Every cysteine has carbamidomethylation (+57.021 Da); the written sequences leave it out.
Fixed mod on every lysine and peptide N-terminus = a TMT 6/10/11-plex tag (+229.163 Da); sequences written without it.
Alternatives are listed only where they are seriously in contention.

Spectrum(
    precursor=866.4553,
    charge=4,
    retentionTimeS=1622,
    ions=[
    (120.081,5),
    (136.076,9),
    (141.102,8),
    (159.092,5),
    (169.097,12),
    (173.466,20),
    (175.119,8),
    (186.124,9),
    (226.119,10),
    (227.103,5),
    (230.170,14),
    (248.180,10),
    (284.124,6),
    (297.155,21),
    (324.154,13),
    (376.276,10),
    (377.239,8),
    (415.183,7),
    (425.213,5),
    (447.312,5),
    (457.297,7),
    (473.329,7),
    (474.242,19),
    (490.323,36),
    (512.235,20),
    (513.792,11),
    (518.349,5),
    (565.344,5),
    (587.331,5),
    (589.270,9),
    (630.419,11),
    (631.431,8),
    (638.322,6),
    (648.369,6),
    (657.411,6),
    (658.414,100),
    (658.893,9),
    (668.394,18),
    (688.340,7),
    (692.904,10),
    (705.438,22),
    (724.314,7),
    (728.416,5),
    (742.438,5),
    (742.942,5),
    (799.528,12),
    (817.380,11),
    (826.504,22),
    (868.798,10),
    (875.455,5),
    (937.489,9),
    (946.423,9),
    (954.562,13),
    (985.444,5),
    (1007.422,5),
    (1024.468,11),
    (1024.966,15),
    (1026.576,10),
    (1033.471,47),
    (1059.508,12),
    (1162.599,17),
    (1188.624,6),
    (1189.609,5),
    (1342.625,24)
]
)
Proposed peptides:
* EQQLM(+15.99)LEAPPETSQPAQIEAPPQAQEK, about even, 60%
* another sequence or form, about even, 40%
Neutral mass: 3461.792 Da
Annotated peaks: 230.170 (cleaved tag) | 376.276 (y1) | 513.792 (y7^2) | 587.331 (a3) | 728.416 (b4) | 875.455 (b5) | 1026.576 (y7) | 1188.624 (b8)

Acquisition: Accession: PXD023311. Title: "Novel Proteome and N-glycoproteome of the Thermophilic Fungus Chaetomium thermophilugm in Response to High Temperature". Material from Thermochaetoides thermophila was analysed. Experimental condition: strain: CGMCC 3.17990; material: mycelium; medium: CCM medium; time: 3 days growth; temperature: 30, 50 and 55 °C mixed in one TMT set; fraction: 2. Digestion of the proteins employed trypsin. Peptides were fragmented with HCD and the spectra were recorded on Q Exactive Plus.